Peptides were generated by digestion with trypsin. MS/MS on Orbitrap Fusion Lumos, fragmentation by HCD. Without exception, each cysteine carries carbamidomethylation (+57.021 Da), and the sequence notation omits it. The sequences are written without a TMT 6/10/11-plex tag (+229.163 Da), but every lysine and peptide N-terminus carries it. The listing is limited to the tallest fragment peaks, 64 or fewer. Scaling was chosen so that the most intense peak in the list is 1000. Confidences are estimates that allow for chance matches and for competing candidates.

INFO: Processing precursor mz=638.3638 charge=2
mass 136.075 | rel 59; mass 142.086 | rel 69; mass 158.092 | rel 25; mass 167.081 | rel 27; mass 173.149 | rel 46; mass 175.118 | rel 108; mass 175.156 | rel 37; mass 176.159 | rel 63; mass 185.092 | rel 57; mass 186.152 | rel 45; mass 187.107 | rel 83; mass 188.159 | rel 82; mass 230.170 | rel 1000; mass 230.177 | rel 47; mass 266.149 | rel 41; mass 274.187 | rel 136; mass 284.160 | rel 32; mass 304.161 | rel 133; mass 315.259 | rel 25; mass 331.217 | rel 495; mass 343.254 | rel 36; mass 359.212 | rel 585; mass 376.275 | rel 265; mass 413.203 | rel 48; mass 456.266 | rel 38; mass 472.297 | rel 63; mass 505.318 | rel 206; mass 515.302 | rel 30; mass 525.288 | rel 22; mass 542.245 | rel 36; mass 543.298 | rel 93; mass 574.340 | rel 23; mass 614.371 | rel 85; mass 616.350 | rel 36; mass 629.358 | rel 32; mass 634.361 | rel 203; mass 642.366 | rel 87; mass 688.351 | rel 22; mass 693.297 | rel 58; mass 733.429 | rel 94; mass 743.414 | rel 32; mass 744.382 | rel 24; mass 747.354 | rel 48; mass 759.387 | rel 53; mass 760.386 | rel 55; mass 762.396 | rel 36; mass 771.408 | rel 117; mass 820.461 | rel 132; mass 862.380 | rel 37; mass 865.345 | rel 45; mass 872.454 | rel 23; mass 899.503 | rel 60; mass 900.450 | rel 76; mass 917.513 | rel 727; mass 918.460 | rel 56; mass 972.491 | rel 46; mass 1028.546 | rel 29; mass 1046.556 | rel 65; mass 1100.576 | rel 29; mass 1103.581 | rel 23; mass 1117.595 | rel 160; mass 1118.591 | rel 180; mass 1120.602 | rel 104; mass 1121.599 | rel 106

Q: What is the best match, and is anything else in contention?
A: EPSVEEK, probability 99%

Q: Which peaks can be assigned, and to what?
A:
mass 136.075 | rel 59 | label unassigned; mass 142.086 | rel 69 | label unassigned; mass 158.092 | rel 25 | label unassigned; mass 167.081 | rel 27 | label PS-H2O internal; mass 173.149 | rel 46 | label unassigned; mass 175.118 | rel 108 | label unassigned; mass 175.156 | rel 37 | label unassigned; mass 176.159 | rel 63 | label unassigned; mass 185.092 | rel 57 | label PS internal; mass 186.152 | rel 45 | label unassigned; mass 187.107 | rel 83 | label SV internal; mass 188.159 | rel 82 | label unassigned; mass 230.170 | rel 1000 | label cleaved tag; mass 230.177 | rel 47 | label unassigned; mass 266.149 | rel 41 | label PSV-H2O internal; mass 274.187 | rel 136 | label unassigned; mass 284.160 | rel 32 | label PSV internal; mass 304.161 | rel 133 | label unassigned; mass 315.259 | rel 25 | label unassigned; mass 331.217 | rel 495 | label a1; mass 343.254 | rel 36 | label unassigned; mass 359.212 | rel 585 | label b1; mass 376.275 | rel 265 | label y1; mass 413.203 | rel 48 | label PSVE internal; mass 456.266 | rel 38 | label b2; mass 472.297 | rel 63 | label unassigned; mass 505.318 | rel 206 | label y2; mass 515.302 | rel 30 | label a3; mass 525.288 | rel 22 | label b3-H2O; mass 542.245 | rel 36 | label PSVEE internal; mass 543.298 | rel 93 | label b3; mass 574.340 | rel 23 | label unassigned; mass 614.371 | rel 85 | label a4; mass 616.350 | rel 36 | label y3-H2O; mass 629.358 | rel 32 | label precursor-H2O^2; mass 634.361 | rel 203 | label y3; mass 642.366 | rel 87 | label b4; mass 688.351 | rel 22 | label unassigned; mass 693.297 | rel 58 | label unassigned; mass 733.429 | rel 94 | label y4; mass 743.414 | rel 32 | label a5; mass 744.382 | rel 24 | label unassigned; mass 747.354 | rel 48 | label unassigned; mass 759.387 | rel 53 | label unassigned; mass 760.386 | rel 55 | label unassigned; mass 762.396 | rel 36 | label unassigned; mass 771.408 | rel 117 | label b5; mass 820.461 | rel 132 | label y5; mass 862.380 | rel 37 | label unassigned; mass 865.345 | rel 45 | label unassigned; mass 872.454 | rel 23 | label a6; mass 899.503 | rel 60 | label y6-H2O; mass 900.450 | rel 76 | label b6; mass 917.513 | rel 727 | label y6; mass 918.460 | rel 56 | label unassigned; mass 972.491 | rel 46 | label unassigned; mass 1028.546 | rel 29 | label unassigned; mass 1046.556 | rel 65 | label unassigned; mass 1100.576 | rel 29 | label unassigned; mass 1103.581 | rel 23 | label unassigned; mass 1117.595 | rel 160 | label unassigned; mass 1118.591 | rel 180 | label unassigned; mass 1120.602 | rel 104 | label unassigned; mass 1121.599 | rel 106 | label unassigned